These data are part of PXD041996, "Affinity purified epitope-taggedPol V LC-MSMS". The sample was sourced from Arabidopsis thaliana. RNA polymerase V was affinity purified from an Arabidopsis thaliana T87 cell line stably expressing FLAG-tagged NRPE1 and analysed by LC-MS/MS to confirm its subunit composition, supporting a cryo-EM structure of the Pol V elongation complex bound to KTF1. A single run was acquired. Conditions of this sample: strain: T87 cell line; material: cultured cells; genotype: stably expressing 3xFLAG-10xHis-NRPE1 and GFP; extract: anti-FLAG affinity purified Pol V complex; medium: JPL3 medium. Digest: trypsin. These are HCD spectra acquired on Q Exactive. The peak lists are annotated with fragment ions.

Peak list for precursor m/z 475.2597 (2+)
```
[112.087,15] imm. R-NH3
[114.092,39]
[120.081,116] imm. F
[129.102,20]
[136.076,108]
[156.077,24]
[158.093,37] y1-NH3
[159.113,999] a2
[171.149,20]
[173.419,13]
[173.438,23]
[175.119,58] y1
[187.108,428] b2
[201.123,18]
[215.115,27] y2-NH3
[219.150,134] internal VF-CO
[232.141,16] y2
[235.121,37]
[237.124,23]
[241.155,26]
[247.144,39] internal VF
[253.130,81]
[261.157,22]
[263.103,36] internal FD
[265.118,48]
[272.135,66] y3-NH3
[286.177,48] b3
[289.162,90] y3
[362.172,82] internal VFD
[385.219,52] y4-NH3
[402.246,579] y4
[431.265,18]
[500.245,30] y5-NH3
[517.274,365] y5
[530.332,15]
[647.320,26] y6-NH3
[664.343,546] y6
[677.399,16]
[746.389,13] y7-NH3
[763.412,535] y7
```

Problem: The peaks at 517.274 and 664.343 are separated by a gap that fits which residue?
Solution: gap=147.069; residue=phenylalanine (F); residue mass=147.068

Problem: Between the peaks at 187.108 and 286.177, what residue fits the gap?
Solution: The separation is 99.069, consistent with valine (V) at residue mass 99.068.

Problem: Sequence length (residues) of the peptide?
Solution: It contains 9 residues.

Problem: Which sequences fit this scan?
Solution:
1) SVVFDLGGR | confident

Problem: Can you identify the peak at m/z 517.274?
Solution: m/z: 517.274 | Ion: y5 | Description: the last 5 residues (DLGGR), charge 1+

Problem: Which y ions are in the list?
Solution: y1, y2, y3, y4, y5, y6 and y7.